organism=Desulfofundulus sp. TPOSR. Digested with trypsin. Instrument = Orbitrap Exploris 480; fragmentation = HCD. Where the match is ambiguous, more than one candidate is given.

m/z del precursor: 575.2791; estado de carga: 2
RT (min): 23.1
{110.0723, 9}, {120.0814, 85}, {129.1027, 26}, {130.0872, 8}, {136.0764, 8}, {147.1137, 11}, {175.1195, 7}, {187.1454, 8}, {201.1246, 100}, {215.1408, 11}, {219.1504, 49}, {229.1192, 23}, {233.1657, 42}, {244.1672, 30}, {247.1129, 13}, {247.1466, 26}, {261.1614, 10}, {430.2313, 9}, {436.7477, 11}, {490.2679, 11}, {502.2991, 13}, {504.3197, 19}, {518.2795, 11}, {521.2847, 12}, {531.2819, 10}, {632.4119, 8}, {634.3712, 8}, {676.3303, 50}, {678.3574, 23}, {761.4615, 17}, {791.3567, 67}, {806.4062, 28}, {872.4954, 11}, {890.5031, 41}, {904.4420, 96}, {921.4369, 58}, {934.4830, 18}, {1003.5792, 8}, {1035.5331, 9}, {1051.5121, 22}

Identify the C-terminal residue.
Residue: lysine (K).

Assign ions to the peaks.
120.08 imm(F); 129.10 y1-H2O; 130.09 y1-NH3; 147.11 y1; 201.12 a2; 229.12 b2; 244.17 y2; 430.23 y4; 531.28 y5; 678.36 y6; 806.41 y8; 921.44 y9

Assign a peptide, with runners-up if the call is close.
- DLDGAFTGEPK - 0.99

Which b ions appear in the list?
b2.

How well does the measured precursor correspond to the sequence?
That is an error of +7.5 ppm, since the calculated m/z is 575.2748.

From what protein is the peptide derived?
1-(5-phosphoribosyl)-5-[(5-phosphoribosylamino)methylideneamino] imidazole-4-carboxamide isomerase (hisA, A0A1M6IUJ5, Desulfofundulus thermosubterraneus), residues 51 to 61.